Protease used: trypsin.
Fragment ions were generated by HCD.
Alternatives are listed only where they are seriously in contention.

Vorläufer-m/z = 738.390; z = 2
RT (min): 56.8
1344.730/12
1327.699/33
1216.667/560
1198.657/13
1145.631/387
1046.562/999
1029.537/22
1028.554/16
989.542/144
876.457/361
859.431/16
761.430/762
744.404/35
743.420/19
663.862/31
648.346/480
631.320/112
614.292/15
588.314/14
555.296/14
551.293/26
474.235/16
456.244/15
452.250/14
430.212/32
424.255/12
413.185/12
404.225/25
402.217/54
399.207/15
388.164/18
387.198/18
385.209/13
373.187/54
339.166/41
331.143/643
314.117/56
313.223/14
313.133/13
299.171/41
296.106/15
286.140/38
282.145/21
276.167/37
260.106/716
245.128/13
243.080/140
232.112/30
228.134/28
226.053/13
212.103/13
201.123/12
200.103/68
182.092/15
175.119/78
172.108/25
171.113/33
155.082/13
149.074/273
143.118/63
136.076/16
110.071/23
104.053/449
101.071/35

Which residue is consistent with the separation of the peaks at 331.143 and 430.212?
The difference is 99.069, which corresponds to valine (V), residue mass 99.068.

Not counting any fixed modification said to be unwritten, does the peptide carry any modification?
The answer is no.

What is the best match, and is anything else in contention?
MQAVGLDLPFQTR
Certainty: confident

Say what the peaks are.
1046.562 y9
761.430 y6
260.106 b2
331.143 b3
1216.667 y11
648.346 y5
104.053 immonium M
1145.631 y10
876.457 y7
989.542 y8
243.080 b2-NH3
631.320 y5-NH3
175.119 y1
200.103 int. QA
143.118 int. AV-CO
314.117 b3-NH3
402.217 a4
373.187 int. PFQ
299.171 int. QAV
286.140 int. GLD
276.167 y2
744.404 y6-NH3
101.071 immonium Q
1327.699 y12-NH3
171.113 int. AV
430.212 b4
663.862 y12-H2O++
232.112 a2
228.134 int. AVG
551.293 y4
404.225 y3
172.108 int. QA-CO
1029.537 y9-NH3
743.420 y6-H2O
387.198 y3-NH3
1028.554 y9-H2O
474.235 int. PFQT
859.431 y7-NH3
385.209 int. VGLD
245.128 int. PF
1198.657 y11-H2O
313.133 b3-H2O
1344.730 y12
413.185 b4-NH3

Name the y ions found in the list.
y1, y2, y3, y4, y5, y6, y7, y8, y9, y10, y11 and y12.